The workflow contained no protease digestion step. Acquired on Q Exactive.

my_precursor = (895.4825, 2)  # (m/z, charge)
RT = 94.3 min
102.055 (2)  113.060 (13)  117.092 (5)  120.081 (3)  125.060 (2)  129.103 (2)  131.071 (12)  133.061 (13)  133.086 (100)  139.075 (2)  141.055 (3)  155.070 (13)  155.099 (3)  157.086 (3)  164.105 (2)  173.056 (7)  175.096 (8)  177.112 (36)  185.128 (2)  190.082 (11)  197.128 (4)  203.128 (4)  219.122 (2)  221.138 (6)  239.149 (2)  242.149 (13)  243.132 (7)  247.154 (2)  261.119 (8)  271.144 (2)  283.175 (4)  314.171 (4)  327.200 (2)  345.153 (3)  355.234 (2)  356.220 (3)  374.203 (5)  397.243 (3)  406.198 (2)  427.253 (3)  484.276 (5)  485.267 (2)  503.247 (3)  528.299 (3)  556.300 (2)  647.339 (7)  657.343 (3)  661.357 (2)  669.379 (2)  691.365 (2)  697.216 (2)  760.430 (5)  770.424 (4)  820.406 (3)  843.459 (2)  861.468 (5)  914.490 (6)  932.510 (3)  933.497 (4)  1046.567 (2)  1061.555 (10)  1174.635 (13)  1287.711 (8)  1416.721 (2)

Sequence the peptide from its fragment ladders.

The uncharged mass of the precursor at m/z 895.4825 (2+) is 1788.950 Da.

y fragments, read from the C-terminus, starting with one water and one proton (19.018):
y1 133.061: +114.043 = N
y2 190.082: +57.021 = G
y3 261.119: +71.037 = A
y4 374.203: +113.084 = L/I
y5 503.247: +129.044 = E
Subtracting the last y ion from MH+: 1286.71 = an unresolved gap

Starting from a proton (1.007), the b series reads from the N-terminus:
b? 242.149: +241.142 = a gap consistent with L/I + Q
b? 355.234: +113.085 = L/I
b? 484.276: +129.042 = E
b? 647.339: +163.063 = Y
b? 760.430: +113.091 = L/I
b? 861.468: +101.038 = T
b? 932.510: +71.042 = A
b? 1061.555: +129.045 = E
b? 1174.635: +113.080 = L/I
b? 1287.711: +113.076 = L/I

From these steps alone: {241.142}LEYLTAELLELAGN. Leu and Ile weigh the same, so both are written L.

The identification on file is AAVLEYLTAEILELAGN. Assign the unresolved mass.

The gap of 241.142 is AAV, calculated 241.143.
Whole peptide: calculated 1788.951 Da, measured 1788.950.

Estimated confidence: confident, 99%
Annotated peaks:
imm. E: 102.055
y1: 133.061
y2-NH3: 173.056
y2: 190.082
b3: 242.149
y3: 261.119
int(AEI): 314.171
b4: 355.234
int(EIL): 356.220
y4: 374.203
int(LEY): 406.198
int(AEIL): 427.253
b5: 484.276
y5: 503.247
b6: 647.339
b7: 760.430
b8-H2O: 843.459
b8: 861.468
b9-H2O: 914.490
b9: 932.510
b10: 1061.555
b11: 1174.635
b12: 1287.711